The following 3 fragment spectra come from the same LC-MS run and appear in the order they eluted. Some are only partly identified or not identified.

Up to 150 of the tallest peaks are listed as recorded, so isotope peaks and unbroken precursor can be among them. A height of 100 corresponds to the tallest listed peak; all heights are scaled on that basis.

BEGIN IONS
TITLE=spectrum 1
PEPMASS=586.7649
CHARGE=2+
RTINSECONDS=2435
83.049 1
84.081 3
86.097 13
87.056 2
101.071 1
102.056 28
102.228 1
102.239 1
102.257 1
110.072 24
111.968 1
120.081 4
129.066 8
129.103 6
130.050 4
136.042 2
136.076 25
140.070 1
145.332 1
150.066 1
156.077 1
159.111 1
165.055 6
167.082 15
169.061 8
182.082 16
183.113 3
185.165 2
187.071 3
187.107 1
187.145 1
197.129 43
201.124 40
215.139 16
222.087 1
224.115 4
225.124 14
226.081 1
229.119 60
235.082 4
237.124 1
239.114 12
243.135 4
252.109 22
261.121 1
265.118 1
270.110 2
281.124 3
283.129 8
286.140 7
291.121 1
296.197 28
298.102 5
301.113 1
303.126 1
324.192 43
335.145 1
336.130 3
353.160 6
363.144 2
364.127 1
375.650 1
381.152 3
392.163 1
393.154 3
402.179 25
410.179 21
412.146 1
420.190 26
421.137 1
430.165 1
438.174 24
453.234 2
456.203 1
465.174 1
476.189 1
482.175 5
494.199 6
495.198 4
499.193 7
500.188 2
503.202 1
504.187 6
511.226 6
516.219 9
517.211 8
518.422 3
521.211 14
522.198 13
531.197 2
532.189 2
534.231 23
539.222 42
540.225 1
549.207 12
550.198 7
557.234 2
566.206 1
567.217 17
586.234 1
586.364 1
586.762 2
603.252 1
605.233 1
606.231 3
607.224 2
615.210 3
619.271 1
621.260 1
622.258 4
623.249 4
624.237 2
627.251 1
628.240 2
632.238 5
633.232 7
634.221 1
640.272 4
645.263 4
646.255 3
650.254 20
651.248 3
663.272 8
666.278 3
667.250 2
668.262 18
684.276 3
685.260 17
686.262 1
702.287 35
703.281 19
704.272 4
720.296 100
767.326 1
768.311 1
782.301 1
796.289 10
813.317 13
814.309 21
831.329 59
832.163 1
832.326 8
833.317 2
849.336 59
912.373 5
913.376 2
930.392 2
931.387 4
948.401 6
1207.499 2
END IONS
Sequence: (pyro)-QLVEGHQESY (confidence 85%) or something else (confidence 15%)
Order not shown by the fragments: Q1-L2, H6-S9
Matched peaks: y6 at 720.30, VE internal at 229.12, y7-H2O at 831.33, y7 at 849.34, a2 at 197.13, b3 at 324.19, VE-CO internal at 201.12, y6-H2O at 702.29, a3 at 296.20, imm E at 102.06, imm Y at 136.08, imm H at 110.07, y1 at 182.08, b2 at 225.12, imm L/I at 86.10, y7-H2O isotope at 832.33, EG-H2O internal at 169.06, y5 at 663.27, VEG internal at 286.14, y8 at 948.40, y8-NH3 at 931.39, y5-H2O at 645.26, EG internal at 187.07, y5-NH3 at 646.26, p 2+ at 586.76, y8-H2O at 930.39, b4 at 453.23, imm Q at 101.07

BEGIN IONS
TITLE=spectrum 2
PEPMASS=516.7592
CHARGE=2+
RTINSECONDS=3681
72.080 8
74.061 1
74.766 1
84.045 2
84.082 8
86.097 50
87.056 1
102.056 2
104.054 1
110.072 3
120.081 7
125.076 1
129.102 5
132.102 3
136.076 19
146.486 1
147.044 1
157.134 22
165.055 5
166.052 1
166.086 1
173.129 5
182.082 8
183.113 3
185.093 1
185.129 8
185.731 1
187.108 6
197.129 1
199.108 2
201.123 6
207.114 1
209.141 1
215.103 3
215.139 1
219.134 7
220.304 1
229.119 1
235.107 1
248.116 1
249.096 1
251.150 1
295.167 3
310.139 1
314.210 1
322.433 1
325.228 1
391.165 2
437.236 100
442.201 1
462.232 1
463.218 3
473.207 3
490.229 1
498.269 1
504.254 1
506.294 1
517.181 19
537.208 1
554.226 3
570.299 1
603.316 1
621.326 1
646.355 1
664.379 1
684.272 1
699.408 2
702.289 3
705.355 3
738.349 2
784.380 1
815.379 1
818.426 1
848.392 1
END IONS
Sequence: no confident match

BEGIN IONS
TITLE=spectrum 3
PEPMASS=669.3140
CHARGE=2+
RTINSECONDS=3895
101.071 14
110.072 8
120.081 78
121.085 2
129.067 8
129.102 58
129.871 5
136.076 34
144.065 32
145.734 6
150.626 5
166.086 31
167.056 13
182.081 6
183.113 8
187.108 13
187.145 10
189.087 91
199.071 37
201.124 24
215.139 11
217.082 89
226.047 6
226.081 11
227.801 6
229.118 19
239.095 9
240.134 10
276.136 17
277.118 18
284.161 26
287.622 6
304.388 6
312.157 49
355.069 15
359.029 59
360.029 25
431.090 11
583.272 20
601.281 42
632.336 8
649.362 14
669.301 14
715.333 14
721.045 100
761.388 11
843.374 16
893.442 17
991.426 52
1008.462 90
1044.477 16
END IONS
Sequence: no confident match

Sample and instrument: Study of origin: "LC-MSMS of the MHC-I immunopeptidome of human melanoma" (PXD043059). Organism: Homo sapiens. Sample conditions: extract: MHC class I immunoprecipitated peptides. Enzyme field: none; sample not digested. Source instrument: orbitrap.